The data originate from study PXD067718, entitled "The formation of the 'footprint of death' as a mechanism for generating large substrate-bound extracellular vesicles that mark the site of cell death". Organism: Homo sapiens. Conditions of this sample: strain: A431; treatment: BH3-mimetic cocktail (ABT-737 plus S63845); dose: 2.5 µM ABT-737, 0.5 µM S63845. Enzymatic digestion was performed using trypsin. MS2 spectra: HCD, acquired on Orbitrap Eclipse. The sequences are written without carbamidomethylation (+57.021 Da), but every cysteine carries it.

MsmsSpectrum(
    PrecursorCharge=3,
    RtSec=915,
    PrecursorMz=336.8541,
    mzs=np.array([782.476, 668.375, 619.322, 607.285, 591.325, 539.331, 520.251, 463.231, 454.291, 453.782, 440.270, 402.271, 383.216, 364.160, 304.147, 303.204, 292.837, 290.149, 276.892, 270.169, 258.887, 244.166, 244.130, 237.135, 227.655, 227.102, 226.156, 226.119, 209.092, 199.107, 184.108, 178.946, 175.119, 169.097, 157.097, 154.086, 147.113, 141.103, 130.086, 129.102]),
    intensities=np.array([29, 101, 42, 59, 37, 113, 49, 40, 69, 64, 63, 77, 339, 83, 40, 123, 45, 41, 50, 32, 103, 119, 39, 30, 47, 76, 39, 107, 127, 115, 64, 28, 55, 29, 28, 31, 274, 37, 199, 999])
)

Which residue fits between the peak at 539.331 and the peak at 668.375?
Delta = 129.044; match: glutamate (E) (residue mass 129.043).

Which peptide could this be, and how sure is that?
DKPEHVGVK
Certainty: near certain

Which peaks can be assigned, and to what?
| m/z | ion |
|---|---|
| 147.113 | y1 |
| 303.204 | y3 |
| 402.271 | y4 |
| 539.331 | y5 |
| 270.169 | y5++ |
| 668.375 | y6 |
| 383.216 | y7++ |
| 244.130 | b2 |
| 607.285 | b5 |
| 304.147 | b5++ |
| 129.102 | y1-H2O |
| 130.086 | y1-NH3 |
| 226.119 | b2-H2O |
| 227.102 | b2-NH3 |
| 364.160 | PEH internal |
| 463.231 | PEHV internal |
| 520.251 | PEHVG internal |
| 619.322 | PEHVGV internal |

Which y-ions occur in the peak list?
y1, y3, y4, y5, y6 and y7.

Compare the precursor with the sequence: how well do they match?
A theoretical m/z of 336.8539 puts the error at +0.5 ppm.

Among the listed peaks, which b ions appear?
b2 and b5.